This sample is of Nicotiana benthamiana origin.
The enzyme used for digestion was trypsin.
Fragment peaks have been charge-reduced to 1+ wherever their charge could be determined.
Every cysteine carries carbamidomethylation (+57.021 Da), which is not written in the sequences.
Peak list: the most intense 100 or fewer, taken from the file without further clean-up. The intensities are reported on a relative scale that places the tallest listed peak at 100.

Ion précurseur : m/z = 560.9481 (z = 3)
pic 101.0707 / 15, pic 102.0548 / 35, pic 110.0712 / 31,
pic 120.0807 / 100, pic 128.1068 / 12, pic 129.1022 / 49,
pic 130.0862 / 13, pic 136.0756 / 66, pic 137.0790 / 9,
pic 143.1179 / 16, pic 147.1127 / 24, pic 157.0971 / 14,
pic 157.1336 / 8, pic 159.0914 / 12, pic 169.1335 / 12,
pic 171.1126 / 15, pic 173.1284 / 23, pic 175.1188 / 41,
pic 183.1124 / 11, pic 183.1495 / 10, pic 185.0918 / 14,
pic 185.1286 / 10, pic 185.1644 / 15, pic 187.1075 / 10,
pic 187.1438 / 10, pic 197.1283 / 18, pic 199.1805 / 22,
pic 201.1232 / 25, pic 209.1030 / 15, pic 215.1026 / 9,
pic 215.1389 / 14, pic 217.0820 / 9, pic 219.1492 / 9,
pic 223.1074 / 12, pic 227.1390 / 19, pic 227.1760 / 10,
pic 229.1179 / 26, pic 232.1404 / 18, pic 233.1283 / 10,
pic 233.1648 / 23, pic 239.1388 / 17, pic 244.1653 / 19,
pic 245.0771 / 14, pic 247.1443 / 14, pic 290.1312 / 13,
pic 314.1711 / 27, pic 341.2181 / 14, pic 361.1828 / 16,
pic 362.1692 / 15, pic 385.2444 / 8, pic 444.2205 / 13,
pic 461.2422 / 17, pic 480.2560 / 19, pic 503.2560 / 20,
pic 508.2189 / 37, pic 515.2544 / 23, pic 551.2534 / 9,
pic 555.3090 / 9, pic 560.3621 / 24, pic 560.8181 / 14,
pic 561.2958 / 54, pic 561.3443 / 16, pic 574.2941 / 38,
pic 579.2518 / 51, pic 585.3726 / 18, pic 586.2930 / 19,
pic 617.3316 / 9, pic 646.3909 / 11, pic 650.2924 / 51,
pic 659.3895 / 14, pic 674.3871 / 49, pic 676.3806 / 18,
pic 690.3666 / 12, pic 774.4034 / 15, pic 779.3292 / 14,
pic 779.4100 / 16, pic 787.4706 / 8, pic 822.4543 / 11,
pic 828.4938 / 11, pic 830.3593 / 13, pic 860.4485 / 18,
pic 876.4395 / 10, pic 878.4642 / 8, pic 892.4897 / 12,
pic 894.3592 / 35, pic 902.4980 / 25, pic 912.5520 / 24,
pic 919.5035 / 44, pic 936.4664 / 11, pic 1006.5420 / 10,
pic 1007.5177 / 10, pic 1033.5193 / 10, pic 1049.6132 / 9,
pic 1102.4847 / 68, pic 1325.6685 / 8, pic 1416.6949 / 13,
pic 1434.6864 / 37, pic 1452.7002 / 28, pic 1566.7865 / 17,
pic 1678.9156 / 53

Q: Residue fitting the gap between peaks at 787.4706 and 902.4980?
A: Between the peaks lies a gap of 115.0274, matching aspartate (D), for which the residue mass is 115.0269.

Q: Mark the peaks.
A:
y1 +R: 175.12
y2 +G: 232.14
y3 +E: 361.18
y4 +M[Oxidation]: 508.22
y5 +A: 579.25
y5^2+: 290.13
y6 +A: 650.29
y7 +E: 779.33
y8 +D: 894.36
b6: 674.39
b7 +L: 787.47
b8 +D: 902.50
y4-CH4SO: 444.22
y5-CH4SO: 515.25
y6-CH4SO: 586.29
y8-CH4SO: 830.36
a6: 646.39
imm(E): 102.05
imm(F): 120.08

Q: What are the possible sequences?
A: FKEVGLLDEAAM[Oxidation]EGR
Assignment confidence: high
Other contenders: none close

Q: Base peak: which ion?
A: The ion at m/z 120.0807 is imm(F), corresponding to the immonium ion of phenylalanine.

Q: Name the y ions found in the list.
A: y1, y2, y3, y4, y5, y6, y7 and y8.

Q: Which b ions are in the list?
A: b6, b7 and b8.

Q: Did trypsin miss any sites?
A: Yes; the enzyme missed 1, after K2.